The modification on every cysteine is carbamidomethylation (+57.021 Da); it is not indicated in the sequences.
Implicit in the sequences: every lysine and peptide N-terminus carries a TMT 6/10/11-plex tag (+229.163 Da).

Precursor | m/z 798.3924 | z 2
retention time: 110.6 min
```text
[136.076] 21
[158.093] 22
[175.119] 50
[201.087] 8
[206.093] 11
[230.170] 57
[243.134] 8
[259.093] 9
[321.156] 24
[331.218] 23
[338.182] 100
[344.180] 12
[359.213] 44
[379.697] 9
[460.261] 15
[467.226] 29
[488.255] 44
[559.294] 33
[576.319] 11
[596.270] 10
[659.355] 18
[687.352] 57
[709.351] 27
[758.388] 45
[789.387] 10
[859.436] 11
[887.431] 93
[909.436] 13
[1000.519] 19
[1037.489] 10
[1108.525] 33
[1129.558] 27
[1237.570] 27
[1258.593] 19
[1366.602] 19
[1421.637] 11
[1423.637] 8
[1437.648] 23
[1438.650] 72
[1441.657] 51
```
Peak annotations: 175.119 (y1 +R); 338.182 (y2 +Y); 467.226 (y3 +Q[Deamidated]); 596.270 (y4 +E); 709.351 (y5 +I); 909.436 (y7 +AE); 1037.489 (y8 +Q); 1108.525 (y9 +A); 1237.570 (y10 +E); 359.213 (b1 +E); 488.255 (b2 +E); 559.294 (b3 +A); 687.352 (b4 +Q); 758.388 (b5 +A); 887.431 (b6 +E); 1000.519 (b7 +I); 1129.558 (b8 +E); 1258.593 (b9 +Q[Deamidated]); 158.093 (y1-NH3); 321.156 (y2-NH3); 331.218 (a1); 460.261 (a2); 659.355 (a4); 859.436 (a6); 789.387 (p-H2O++); 201.087 (int EA); 243.134 (int EI); 259.093 (int EQ[Deamidated]); 136.076 (imm Y); 230.170 (intact tag)
Best match: EEAQAEIEQ[Deamidated]YR - 99%
Modified residues: deamidation on Q9
Formula: C65[13C]4H107N16[15N]O26
Calculated mass: 1594.7678 Da
Share of listed intensity explained: 80%
Bonds covered: 10 of 10
From protein: V-type proton ATPase subunit G 1 (ATP6V1G1, O75348)
Position in protein: 38-48
Species: Homo sapiens
Precursor neutral mass: 1594.770 Da

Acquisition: The biological source of the sample is Homo sapiens. Recorded for this sample: material: lung tissue; clinical group: never-smoker lung adenocarcinoma without EGFR or ALK alteration; extract: tryptic peptides, high-pH reversed-phase fraction, global proteome; fraction: 10. enzyme=trypsin. Tandem mass spectra were obtained on Q Exactive by means of HCD fragmentation.